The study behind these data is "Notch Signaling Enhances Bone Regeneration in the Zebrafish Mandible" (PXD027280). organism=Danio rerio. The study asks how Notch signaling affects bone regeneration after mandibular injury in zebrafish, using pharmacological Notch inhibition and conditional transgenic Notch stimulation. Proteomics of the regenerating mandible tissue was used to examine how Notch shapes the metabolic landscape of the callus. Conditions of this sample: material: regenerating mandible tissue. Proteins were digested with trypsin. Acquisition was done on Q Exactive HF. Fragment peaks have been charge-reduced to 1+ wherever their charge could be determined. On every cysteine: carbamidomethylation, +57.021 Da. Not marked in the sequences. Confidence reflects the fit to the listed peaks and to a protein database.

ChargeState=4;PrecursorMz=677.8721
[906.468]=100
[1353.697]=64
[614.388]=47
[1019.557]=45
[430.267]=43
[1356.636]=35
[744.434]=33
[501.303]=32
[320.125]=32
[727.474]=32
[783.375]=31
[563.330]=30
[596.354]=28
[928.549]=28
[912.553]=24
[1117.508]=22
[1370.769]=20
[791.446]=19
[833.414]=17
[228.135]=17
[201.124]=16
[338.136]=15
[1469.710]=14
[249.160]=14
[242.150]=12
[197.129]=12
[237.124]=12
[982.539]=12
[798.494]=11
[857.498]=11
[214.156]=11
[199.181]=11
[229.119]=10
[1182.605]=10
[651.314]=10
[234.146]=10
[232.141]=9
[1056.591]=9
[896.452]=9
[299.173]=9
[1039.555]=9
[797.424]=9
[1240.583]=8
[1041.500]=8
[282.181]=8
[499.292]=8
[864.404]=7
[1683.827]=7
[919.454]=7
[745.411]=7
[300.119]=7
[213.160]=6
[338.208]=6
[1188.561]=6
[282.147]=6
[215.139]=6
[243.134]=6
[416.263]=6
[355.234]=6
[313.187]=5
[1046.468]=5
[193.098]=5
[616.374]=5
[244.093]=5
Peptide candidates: {"QLLATASCSQKPSDPVLNALLAPVSK": 0.90}
Mods: only the fixed ones | Chemical formula: C118H202N32O38S | Calculated mass: 2707.4579 Da | Precursor error: +0.5 ppm | Organism: Danio rerio | Order taken from the database: Q1-L2, A4-V16, N18-A19, P23-V24, S25-K26
Marked peaks: 214.156 a2, 234.146 y2, 242.150 b2, 282.181 int. LAP, 299.173 int. LNA, 300.119 int. PSD, 313.187 int. KPS, 338.208 b3-17, 355.234 b3, 430.267 y4, 501.303 y5, 614.388 y6, 727.474 y7, 833.414 b16-18^2, 912.553 y9, 1469.710 b14-18, 1683.827 b16